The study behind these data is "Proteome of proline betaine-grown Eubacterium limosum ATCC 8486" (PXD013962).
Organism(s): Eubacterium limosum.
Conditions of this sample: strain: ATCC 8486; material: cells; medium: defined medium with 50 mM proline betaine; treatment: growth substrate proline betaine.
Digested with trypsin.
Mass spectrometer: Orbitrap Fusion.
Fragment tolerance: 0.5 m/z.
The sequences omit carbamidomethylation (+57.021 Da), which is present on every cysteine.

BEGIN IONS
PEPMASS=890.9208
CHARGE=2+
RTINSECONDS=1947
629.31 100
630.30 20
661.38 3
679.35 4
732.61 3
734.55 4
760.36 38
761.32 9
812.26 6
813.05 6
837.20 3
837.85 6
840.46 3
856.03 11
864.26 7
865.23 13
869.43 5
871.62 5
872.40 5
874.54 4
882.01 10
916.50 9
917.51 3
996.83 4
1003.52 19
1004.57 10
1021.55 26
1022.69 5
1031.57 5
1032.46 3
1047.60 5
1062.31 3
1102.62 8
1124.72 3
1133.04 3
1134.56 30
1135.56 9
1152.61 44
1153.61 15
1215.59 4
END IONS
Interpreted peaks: 629.31 y6; 760.36 y7 +M; 916.50 y9 +GV; 1031.57 y10 +D; 1102.62 y11 +A; 1215.59 y12 +I; 679.35 b6; 1021.55 b10; 1152.61 b11 +M; 661.38 b6-H2O; 1003.52 b10-H2O; 1134.56 b11-H2O; 882.01 precursor-H2O^2; 630.30 y6+i; 761.32 y7+i; 917.51 y9+i; 1004.57 b10-H2O+i; 1022.69 b10+i; 1032.46 y10+i; 1135.56 b11-H2O+i; 1153.61 b11+i
Putative peptide: SVTFMIADGVMPGNEGR
Estimated confidence: 90%
Formula: C75H121N21O25S2 | Precursor mass error: -0.8 ppm | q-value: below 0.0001 | Protein match: Alanine--tRNA ligase (alaS, A0AAC9QT51) | Position in protein: 282-298 | Observed mass: 1779.827 Da | Stretches of unproven order: S1-M5, G9-V10, P12-R17